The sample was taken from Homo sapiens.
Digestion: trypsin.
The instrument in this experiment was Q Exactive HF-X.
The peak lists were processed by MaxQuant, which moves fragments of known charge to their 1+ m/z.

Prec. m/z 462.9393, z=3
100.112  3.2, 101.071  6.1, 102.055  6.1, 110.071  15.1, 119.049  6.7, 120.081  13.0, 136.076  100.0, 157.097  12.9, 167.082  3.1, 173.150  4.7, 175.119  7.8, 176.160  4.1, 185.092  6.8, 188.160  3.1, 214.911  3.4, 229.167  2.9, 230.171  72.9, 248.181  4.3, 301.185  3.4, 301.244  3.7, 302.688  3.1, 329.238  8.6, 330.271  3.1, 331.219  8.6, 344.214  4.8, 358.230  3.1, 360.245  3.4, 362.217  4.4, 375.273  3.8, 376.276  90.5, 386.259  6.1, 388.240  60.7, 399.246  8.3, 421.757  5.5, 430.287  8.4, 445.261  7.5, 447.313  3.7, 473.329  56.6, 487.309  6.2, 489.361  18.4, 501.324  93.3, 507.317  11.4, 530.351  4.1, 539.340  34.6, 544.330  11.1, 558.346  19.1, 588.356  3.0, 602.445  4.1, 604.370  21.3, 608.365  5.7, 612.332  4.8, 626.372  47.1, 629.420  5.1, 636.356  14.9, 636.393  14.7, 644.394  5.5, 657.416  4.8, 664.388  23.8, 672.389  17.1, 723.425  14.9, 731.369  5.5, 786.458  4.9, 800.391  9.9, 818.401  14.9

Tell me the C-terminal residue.
Lysine, symbol K.

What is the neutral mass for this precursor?
Using (m/z − 1.00728) × 3, the mass is 1385.796 Da.

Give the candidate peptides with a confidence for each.
[TMT6plex]-TGLYPSYK[TMT6plex] (near certain)

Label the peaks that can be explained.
{"y1": 376.276, "y2": 539.340, "y3": 626.372, "y4": 723.425, "y4^2": 362.217, "b1": 331.219, "b2": 388.240, "b3": 501.324, "b4": 664.388, "y3-H2O": 608.365, "a2": 360.245, "a3": 473.329, "a4": 636.393, "internal-PS-CO": 157.097, "internal-PS-H2O": 167.082, "internal-PS": 185.092, "imm. Y": 136.076, "whole tag": 230.171}